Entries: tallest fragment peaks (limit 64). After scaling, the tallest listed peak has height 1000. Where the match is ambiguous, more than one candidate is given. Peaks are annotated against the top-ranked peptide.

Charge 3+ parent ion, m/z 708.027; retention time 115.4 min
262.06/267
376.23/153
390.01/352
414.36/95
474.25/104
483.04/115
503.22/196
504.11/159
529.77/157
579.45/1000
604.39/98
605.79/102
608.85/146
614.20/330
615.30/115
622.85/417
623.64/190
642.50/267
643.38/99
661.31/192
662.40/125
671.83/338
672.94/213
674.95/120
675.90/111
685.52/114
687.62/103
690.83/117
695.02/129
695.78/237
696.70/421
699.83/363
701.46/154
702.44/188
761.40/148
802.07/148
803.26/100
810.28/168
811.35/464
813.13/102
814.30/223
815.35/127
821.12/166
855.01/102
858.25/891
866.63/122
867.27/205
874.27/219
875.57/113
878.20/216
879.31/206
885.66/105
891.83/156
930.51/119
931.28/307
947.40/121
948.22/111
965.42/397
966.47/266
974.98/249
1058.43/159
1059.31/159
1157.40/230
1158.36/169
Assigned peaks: [(262.06, "y_2 +SR"), (390.01, "y_3 +Q"), (503.22, "y_4 +L"), (661.31, "y_6 +GT"), (821.12, "y_7 +C[+57.0215]"), (878.20, "y_8 +G"), (483.04, "y_9²⁺ +S"), (614.20, "b_4"), (814.30, "b_6 +SL"), (1058.43, "b_8 +DE"), (1157.40, "b_9 +V"), (579.45, "b_9²⁺"), (622.85, "b_10²⁺ +S"), (810.28, "b_14²⁺"), (931.28, "b_16²⁺ +LQ"), (965.42, "y_9 or b_17-H2O²⁺"), (615.30, "b_4 M+1"), (815.35, "b_6 M+1"), (1158.36, "b_9 M+1")]
Possible sequences:
  [+229.1629]-DGLVSLDEVSGC[+57.0215]GTLQSR (prob. 99%)
Molecular formula: C84[13C]4H149N24[15N]O33S | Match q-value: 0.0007 | Source protein: Sphingosine kinase 2 (Sphk2, Q9JIA7) | Location: 54-71 | Taxon: Mus musculus | Order not fixed by the main ion series: D1-V4, S5-L6, D7-E8, G13-T14, S17-R18

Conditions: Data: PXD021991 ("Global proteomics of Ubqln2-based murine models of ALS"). The study covers Homo sapiens and Mus musculus. Experimental condition: material: hippocampus; tmt channels: Ubqln2 knockout and wild type littermates mixed; method: TMT10-plex SPS-MS3, Orbitrap Fusion; fraction: 12. Protease: trypsin. The fragments were produced by CID. MS2 resolution: low (0.5 m/z tolerance).